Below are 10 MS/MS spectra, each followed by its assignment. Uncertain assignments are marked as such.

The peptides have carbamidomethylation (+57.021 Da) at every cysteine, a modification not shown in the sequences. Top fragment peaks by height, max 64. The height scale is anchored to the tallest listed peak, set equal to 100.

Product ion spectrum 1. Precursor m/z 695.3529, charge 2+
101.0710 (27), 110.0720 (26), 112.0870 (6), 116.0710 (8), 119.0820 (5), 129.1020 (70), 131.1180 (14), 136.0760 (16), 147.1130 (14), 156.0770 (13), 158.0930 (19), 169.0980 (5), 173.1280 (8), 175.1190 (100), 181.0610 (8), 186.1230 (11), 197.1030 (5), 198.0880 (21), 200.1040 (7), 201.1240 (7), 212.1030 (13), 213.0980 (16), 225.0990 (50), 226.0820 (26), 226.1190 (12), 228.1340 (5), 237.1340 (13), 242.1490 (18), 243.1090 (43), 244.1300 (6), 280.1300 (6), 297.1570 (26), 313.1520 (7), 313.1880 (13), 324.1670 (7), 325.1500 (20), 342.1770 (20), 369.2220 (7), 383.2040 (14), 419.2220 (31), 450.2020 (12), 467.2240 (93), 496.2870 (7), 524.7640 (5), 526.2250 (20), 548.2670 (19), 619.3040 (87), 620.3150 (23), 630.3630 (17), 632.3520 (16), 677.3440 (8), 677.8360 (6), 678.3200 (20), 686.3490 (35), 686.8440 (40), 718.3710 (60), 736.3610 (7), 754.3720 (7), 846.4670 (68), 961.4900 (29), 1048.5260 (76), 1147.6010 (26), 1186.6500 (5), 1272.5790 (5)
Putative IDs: {"QNVSDKVAEE[+14.0157]TR": "very likely"}
Matched intensity: 58%
Protein match: Triosephosphate isomerase (tpi-1, Q7S2Z9)
Location: 194-205
Order not fixed by the main ion series: Q1-N2, E10-T11
What each peak is: 101.0710 = a1, 112.0870 = Imm-R-17, 158.0930 = y1-17, 175.1190 = y1, 225.0990 = b2-18, 226.0820 = b2-17, 243.1090 = b2, 244.1300 = int. DK, 324.1670 = b3-18, 325.1500 = b3-17, 342.1770 = b3, 419.2220 = y3, 524.7640 = y9(2+), 526.2250 = b5-18, 548.2670 = y4, 619.3040 = y5, 686.3490 = parent-18(2+), 686.8440 = parent-17(2+), 718.3710 = y6, 754.3720 = b7-17, 846.4670 = y7, 961.4900 = y8, 1048.5260 = y9, 1147.6010 = y10

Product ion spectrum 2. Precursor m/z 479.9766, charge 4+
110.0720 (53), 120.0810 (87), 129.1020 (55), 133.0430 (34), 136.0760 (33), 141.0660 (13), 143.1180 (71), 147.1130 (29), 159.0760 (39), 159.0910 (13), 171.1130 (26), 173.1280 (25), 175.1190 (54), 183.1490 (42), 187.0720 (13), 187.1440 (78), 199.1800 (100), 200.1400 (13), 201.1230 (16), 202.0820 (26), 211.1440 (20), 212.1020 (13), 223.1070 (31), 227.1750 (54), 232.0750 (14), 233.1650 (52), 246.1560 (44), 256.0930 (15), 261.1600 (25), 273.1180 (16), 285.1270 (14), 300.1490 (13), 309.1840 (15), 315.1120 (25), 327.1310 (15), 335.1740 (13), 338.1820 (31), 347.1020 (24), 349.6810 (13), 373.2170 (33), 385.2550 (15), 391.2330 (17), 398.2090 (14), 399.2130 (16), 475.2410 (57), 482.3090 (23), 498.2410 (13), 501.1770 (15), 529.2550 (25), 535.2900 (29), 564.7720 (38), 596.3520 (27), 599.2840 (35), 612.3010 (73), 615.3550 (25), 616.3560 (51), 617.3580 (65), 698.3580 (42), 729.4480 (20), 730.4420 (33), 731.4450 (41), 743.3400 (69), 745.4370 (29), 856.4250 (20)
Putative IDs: {"DACATVGIASNIMHHYR with an M+1 precursor": "near certain"}
Matched intensity: 28%
Protein match: Large ribosomal subunit protein uL2m (rml2, Q7SCX7)
Location: 284-300
Order not fixed by the main ion series: D1-A2, A4-I8, S10-N11
What each peak is: 110.0720 = Imm-H, 133.0430 = Imm-C(cam), 136.0760 = Imm-Y, 159.0760 = a2, 175.1190 = y1, 187.0720 = b2, 273.1180 = int. ASN, 338.1820 = y2, 347.1020 = b3, 475.2410 = y3, 501.1770 = b5-18, 529.2550 = y8(2+), 564.7720 = y9(2+), 612.3010 = y4, 743.3400 = y5, 856.4250 = y6

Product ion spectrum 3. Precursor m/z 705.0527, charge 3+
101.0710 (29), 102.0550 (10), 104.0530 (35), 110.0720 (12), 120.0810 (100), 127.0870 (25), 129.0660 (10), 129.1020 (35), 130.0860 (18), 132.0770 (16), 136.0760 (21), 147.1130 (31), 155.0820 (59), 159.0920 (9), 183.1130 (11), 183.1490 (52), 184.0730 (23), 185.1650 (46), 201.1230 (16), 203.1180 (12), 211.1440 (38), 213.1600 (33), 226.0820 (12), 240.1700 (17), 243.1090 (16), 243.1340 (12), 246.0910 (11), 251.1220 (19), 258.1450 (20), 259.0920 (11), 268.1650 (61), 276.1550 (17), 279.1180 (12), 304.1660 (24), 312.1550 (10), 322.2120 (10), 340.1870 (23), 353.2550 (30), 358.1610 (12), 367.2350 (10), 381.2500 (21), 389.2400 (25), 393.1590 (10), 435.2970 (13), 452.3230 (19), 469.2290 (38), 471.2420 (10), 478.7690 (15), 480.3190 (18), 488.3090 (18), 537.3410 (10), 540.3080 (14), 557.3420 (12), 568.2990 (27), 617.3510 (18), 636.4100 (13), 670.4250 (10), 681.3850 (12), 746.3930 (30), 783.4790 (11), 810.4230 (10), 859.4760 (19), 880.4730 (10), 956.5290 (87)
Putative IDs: {"GPLLVGVFMNQPLEEVLEK with an M+1 precursor": "very likely"}
Matched intensity: 83%
Protein match: Multifunctional tryptophan biosynthesis protein (trp-1, P00908)
Location: 612-630
Order not fixed by the main ion series: G1-P2, M9-Q11
What each peak is: 101.0710 = Imm-Q, 102.0550 = Imm-E, 104.0530 = Imm-M, 120.0810 = Imm-F, 127.0870 = a2, 129.1020 = y1-18, 130.0860 = y1-17, 147.1130 = y1, 155.0820 = b2, 183.1490 = int. PL-28, 185.1650 = int. LV-28, 211.1440 = int. PL, 213.1600 = int. LV, 240.1700 = a3, 243.1090 = int. NQ, 243.1340 = int. LE, 246.0910 = int. MN, 251.1220 = int. FM-28, 258.1450 = y2-18, 259.0920 = int. EE, 268.1650 = b3, 276.1550 = y2, 279.1180 = int. FM, 304.1660 = int. GVF, 340.1870 = int. PLE, 353.2550 = a4, 358.1610 = int. EEV, 381.2500 = b4, 389.2400 = y3, 393.1590 = int. FMN, 452.3230 = a5, 469.2290 = int. PLEE, 471.2420 = int. LEEV, 478.7690 = y8(2+), 480.3190 = b5, 488.3090 = y4, 537.3410 = b6, 568.2990 = int. PLEEV, 617.3510 = y5, 636.4100 = b7, 681.3850 = int. PLEEVL, 746.3930 = y6, 783.4790 = b8, 859.4760 = y7, 956.5290 = y8

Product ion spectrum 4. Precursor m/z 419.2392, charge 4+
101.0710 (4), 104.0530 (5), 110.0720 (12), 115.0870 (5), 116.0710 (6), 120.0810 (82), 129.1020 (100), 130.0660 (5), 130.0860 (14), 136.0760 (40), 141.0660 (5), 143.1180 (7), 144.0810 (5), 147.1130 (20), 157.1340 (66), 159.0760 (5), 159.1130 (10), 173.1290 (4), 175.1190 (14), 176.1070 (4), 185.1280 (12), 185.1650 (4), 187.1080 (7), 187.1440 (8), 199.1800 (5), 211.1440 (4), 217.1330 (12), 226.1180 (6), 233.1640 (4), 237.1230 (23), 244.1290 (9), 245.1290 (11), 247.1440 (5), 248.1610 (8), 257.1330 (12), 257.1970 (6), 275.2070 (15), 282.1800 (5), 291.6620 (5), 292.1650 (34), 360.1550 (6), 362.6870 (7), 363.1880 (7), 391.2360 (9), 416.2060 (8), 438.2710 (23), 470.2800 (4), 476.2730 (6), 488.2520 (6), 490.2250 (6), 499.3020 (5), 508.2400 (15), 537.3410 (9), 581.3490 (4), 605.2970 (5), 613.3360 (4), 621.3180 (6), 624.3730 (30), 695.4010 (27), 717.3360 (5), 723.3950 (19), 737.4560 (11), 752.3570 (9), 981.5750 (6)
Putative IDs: {"ALTYKDPFLSVYKK with an M+1 precursor": "near certain"}
Matched intensity: 55%
Protein match: Nitrite reductase [NAD(P)H] (nit-6, P38681)
Location: 418-431
Order not fixed by the main ion series: A1-L2, T3-D6, P7-F8
What each peak is: 120.0810 = Imm-F, 129.1020 = y1-18, 130.0860 = y1-17, 136.0760 = Imm-Y, 147.1130 = y1, 157.1340 = a2, 185.1280 = b2, 257.1970 = y2-18, 275.2070 = y2, 360.1550 = int. DPF, 391.2360 = int. VYK, 438.2710 = y3, 488.2520 = int. KDPF, 508.2400 = int. TYKD, 537.3410 = y4, 624.3730 = y5, 737.4560 = y6, 981.5750 = y8

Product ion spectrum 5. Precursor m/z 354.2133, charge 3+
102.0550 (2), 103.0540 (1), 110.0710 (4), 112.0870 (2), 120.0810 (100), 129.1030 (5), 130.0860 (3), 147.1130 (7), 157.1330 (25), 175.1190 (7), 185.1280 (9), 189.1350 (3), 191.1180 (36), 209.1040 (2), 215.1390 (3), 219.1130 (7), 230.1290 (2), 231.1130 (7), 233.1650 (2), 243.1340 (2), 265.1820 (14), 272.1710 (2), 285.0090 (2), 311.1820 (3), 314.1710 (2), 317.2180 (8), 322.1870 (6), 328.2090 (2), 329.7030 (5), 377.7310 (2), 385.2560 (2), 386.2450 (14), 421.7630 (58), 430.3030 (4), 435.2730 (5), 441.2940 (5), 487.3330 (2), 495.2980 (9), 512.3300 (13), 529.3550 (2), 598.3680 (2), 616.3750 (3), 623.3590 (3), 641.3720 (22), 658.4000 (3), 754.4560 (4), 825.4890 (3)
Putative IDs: {"AFALEALR[+14.0157]R": "very likely", "AFALEALRR[+14.0157]": "long shot"}
Matched intensity: 82%
Protein match: 60S ribosomal protein L10 (NCU08964, Q7S7F0)
Location: 146-154
Order not fixed by the main ion series: A6-R8
What each peak is (first sequence): 102.0550 = Imm-E, 112.0870 = Imm-R-17, 120.0810 = Imm-F, 157.1330 = int. AL-28, 175.1190 = y1, 185.1280 = int. AL, 191.1180 = a2, 215.1390 = int. LE-28, 219.1130 = b2, 243.1340 = int. LE, 265.1820 = y4(2+), 314.1710 = int. ALE, 328.2090 = y2-17, 329.7030 = y5(2+), 377.7310 = y6-17(2+), 386.2450 = y6(2+), 421.7630 = y7(2+), 441.2940 = y3-17, 495.2980 = y8(2+), 512.3300 = y4-17, 529.3550 = y4, 641.3720 = y5-17, 658.4000 = y5, 754.4560 = y6-17, 825.4890 = y7-17

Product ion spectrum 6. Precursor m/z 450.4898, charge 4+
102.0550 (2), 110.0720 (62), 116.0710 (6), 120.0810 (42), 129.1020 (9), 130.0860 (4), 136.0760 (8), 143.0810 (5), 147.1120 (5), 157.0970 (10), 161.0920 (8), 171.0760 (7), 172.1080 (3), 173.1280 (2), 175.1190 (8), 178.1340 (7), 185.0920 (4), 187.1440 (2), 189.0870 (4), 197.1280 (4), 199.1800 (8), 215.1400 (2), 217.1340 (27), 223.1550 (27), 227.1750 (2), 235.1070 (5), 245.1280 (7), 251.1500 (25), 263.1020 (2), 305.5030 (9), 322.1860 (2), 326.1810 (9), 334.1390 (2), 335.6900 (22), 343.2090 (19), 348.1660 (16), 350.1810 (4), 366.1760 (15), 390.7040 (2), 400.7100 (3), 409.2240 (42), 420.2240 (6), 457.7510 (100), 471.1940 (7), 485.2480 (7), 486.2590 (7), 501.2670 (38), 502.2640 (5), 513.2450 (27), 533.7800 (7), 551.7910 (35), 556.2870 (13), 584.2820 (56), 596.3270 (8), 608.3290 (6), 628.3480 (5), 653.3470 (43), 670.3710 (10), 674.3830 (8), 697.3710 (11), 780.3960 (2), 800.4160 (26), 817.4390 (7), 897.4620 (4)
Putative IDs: {"HIDFALTSPFGGGRPGR[+14.0157]": "toss-up", "HIDFALTSPFGGGR[+14.0157]PGR": "long shot"}
What each peak is (first sequence): 110.0720 = Imm-H, 120.0810 = Imm-F, 157.0970 = int. SP-28, 161.0920 = int. TS-28, 171.0760 = int. TS-18, 172.1080 = y3(2+), 185.0920 = int. SP, 187.1440 = int. LT-28, 189.0870 = int. TS, 197.1280 = int. LT-18, 215.1400 = int. LT, 217.1340 = int. PF-28, 223.1550 = a2, 235.1070 = int. DF-28, 245.1280 = int. PF, 251.1500 = b2, 263.1020 = int. DF, 305.5030 = y9(3+), 326.1810 = y3-17, 334.1390 = int. DFA, 335.6900 = y7(2+), 343.2090 = y3, 348.1660 = b3-18, 366.1760 = b3, 390.7040 = b7-18(2+), 400.7100 = y8-17(2+), 409.2240 = y8(2+), 457.7510 = y9(2+), 485.2480 = a4, 501.2670 = y10(2+), 513.2450 = b4, 551.7910 = y11(2+), 556.2870 = b10-18(2+), 584.2820 = b5, 596.3270 = y6-17, 608.3290 = y12(2+), 653.3470 = y7-17, 670.3710 = y7, 697.3710 = b6, 780.3960 = b7-18, 800.4160 = y8-17, 817.4390 = y8, 897.4620 = y9-17

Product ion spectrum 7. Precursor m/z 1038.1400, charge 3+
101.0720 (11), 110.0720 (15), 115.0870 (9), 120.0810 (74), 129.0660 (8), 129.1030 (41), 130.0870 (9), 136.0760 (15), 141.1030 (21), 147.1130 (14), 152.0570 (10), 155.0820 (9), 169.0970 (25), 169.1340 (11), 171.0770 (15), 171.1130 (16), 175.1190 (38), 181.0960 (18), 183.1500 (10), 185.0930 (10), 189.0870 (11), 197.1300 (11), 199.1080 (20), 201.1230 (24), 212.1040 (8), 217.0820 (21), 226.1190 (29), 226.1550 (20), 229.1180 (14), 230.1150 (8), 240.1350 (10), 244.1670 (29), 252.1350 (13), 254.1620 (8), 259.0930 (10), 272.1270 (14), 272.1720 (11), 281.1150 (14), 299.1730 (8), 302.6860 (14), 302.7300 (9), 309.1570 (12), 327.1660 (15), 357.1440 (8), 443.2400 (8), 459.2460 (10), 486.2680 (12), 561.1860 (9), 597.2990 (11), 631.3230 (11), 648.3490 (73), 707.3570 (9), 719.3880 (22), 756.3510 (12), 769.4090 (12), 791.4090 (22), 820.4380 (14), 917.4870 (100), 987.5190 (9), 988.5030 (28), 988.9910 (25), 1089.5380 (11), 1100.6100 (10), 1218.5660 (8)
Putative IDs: {"TDSAFLRPVLM[+15.9949]SSASFS[+79.9663]EGDPTAPTFQR with an M+1 precursor": "long shot", "TDSAFLRPVLM[+15.9949]S[+79.9663]SASFSEGDPTAPTFQR with an M+1 precursor": "long shot", "TDSAFLRPVLM[+15.9949]SSAS[+79.9663]FSEGDPTAPTFQR with an M+1 precursor": "long shot", "TDSAFLRPVLM[+15.9949]SS[+79.9663]ASFSEGDPTAPTFQR with an M+1 precursor": "long shot"}
Protein match: Class E vacuolar protein-sorting machinery protein HSE1 (NCU06500, Q7RYH5)
Location: 717-744
What each peak is (first sequence): 101.0720 = Imm-Q, 120.0810 = Imm-F, 175.1190 = y1, 189.0870 = a2, 217.0820 = b2, 357.1440 = b4-18, 459.2460 = y8(2+), 631.3230 = y5-17, 648.3490 = y5, 719.3880 = y6, 791.4090 = b7, 820.4380 = y7, 917.4870 = y8, 987.5190 = b9, 1089.5380 = y10, 1100.6100 = b10, 1218.5660 = y11

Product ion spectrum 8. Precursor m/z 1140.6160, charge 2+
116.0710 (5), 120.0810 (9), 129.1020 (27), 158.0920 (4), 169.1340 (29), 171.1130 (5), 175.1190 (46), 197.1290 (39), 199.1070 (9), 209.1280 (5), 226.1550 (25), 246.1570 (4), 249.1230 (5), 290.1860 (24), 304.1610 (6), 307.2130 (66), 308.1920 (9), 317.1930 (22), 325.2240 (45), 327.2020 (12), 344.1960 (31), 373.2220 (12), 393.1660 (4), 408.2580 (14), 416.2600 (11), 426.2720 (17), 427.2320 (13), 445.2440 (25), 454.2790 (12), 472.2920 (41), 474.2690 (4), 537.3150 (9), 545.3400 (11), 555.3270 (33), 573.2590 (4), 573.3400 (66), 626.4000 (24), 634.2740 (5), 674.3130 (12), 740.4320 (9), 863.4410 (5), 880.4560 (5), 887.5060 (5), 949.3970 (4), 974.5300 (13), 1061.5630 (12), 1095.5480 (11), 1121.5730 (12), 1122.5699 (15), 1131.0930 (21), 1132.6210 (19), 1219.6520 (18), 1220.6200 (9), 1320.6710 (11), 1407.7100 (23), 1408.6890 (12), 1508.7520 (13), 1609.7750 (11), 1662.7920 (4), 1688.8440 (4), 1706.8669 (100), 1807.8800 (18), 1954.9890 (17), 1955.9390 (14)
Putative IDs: {"KPVFTPTTSTSASSFNPIVAAR with an M+1 precursor": "near certain"}
Matched intensity: 74%
Protein match: Actin binding protein (NCU10073, Q7S016)
Location: 178-199
Order not fixed by the main ion series: K1-P2, P6-T7, P17-I18
What each peak is: 120.0810 = Imm-F, 158.0920 = y1-17, 169.1340 = int. PV-28, 171.1130 = int. VA, 175.1190 = y1, 197.1290 = int. PV, 199.1070 = int. TP, 209.1280 = b2-17, 226.1550 = b2, 246.1570 = y2, 249.1230 = int. FT, 307.2130 = b3-18, 308.1920 = b3-17, 317.1930 = y3, 325.2240 = b3, 344.1960 = int. PVF, 416.2600 = y4, 445.2440 = int. PVFT, 454.2790 = b4-18, 472.2920 = b4, 555.3270 = b5-18, 573.3400 = b5, 626.4000 = y6, 740.4320 = y7, 887.5060 = y8, 974.5300 = y9, 1061.5630 = y10, 1131.0930 = parent-18(2+), 1132.6210 = y11, 1219.6520 = y12, 1320.6710 = y13, 1407.7100 = y14, 1508.7520 = y15, 1688.8440 = y17-18, 1706.8669 = y17, 1954.9890 = y19

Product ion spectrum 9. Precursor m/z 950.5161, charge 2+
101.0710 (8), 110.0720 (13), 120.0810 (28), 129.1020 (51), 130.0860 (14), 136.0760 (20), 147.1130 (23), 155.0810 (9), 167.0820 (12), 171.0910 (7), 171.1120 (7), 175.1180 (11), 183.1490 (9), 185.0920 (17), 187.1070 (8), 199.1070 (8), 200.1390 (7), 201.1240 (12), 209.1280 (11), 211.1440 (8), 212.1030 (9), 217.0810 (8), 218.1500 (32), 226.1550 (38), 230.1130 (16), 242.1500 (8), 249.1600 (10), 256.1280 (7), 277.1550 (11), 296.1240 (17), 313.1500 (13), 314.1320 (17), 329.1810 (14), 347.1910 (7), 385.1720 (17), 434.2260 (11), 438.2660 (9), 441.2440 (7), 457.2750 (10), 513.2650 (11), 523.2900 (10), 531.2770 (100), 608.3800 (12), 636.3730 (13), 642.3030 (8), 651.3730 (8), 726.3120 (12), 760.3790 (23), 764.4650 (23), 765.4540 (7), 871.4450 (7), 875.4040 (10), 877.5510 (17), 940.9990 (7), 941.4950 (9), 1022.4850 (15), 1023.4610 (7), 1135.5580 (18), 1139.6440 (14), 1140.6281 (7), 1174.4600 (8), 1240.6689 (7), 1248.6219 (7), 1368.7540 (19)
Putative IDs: {"KPTGGPLLLFDTQPSEAK with an M+1 precursor": "near certain"}
Matched intensity: 79%
Protein match: 26S proteasome regulatory subunit RPN2 (rpn-2, Q7S0G3)
Location: 1028-1045
Order not fixed by the main ion series: K1-P2, T3-G5, P6-L7, T12-Q13
What each peak is: 101.0710 = Imm-Q, 120.0810 = Imm-F, 129.1020 = y1-18, 130.0860 = y1-17, 147.1130 = y1, 155.0810 = int. GP, 167.0820 = int. PS-18, 171.1120 = int. PT-28, 183.1490 = int. PL-28, 185.0920 = int. PS, 199.1070 = int. PT, 200.1390 = y2-18, 201.1240 = y2-17, 209.1280 = b2-17, 211.1440 = int. PL, 212.1030 = int. GGP, 217.0810 = int. DT, 218.1500 = y2, 226.1550 = b2, 230.1130 = int. TQ, 256.1280 = int. PTG, 296.1240 = int. PSE-18, 313.1500 = int. QPS, 314.1320 = int. PSE, 329.1810 = y3-18, 347.1910 = y3, 385.1720 = int. PSEA, 434.2260 = y4, 441.2440 = b5, 513.2650 = y5-18, 523.2900 = int. PTGGPL, 531.2770 = y5, 642.3030 = y6-17, 651.3730 = b7, 760.3790 = y7, 764.4650 = b8, 875.4040 = y8, 877.5510 = b9, 940.9990 = parent-18(2+), 941.4950 = parent-17(2+), 1022.4850 = y9, 1135.5580 = y10, 1139.6440 = b11, 1368.7540 = b13

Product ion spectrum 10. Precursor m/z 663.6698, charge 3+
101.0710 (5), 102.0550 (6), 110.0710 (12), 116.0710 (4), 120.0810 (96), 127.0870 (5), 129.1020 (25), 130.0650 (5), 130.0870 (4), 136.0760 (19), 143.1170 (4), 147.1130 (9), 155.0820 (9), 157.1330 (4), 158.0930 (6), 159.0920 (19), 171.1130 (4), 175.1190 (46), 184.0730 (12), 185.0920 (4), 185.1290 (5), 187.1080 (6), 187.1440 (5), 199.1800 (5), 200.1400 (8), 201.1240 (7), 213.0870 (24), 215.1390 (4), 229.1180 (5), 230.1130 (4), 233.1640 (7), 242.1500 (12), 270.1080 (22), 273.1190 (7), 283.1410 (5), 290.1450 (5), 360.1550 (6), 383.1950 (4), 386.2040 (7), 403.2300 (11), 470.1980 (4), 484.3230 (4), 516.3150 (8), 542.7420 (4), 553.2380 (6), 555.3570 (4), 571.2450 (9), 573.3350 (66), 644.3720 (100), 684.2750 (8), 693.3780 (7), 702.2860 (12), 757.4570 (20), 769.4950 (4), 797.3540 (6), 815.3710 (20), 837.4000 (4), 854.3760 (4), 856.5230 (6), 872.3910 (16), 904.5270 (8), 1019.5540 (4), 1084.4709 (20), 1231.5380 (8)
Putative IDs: {"SSGTHTMLGPDFIAGLLDR with an M+1 precursor": "near certain"}
Matched intensity: 78%
Protein match: General negative regulator of transcription subunit 1 (NCU04766, Q7S687)
Location: 121-139
Order not fixed by the main ion series: S1-H5
What each peak is: 110.0710 = Imm-H, 120.0810 = Imm-F, 127.0870 = int. GP-28, 143.1170 = int. LG-28, 155.0820 = int. GP, 157.1330 = int. IA-28, 158.0930 = y1-17, 171.1130 = int. LG, 175.1190 = y1, 185.0920 = int. PD-28, 185.1290 = int. IA, 201.1240 = int. LD-28, 213.0870 = int. PD, 229.1180 = int. LD, 242.1500 = int. IAG, 270.1080 = int. GPD, 273.1190 = y2-17, 290.1450 = y2, 360.1550 = int. PDF, 383.1950 = int. LGPD, 386.2040 = y3-17, 403.2300 = y3, 470.1980 = b5, 516.3150 = y4, 542.7420 = b11(2+), 553.2380 = b6-18, 571.2450 = b6, 573.3350 = y5, 644.3720 = y6, 684.2750 = b7-18, 702.2860 = b7, 757.4570 = y7, 797.3540 = b8-18, 815.3710 = b8, 854.3760 = b9-18, 872.3910 = b9, 904.5270 = y8, 1019.5540 = y9, 1084.4709 = b11, 1231.5380 = b12

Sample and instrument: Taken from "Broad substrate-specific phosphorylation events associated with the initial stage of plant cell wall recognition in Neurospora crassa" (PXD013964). Source species: Neurospora crassa. For digestion, trypsin was used. The instrument in this experiment was Q Exactive.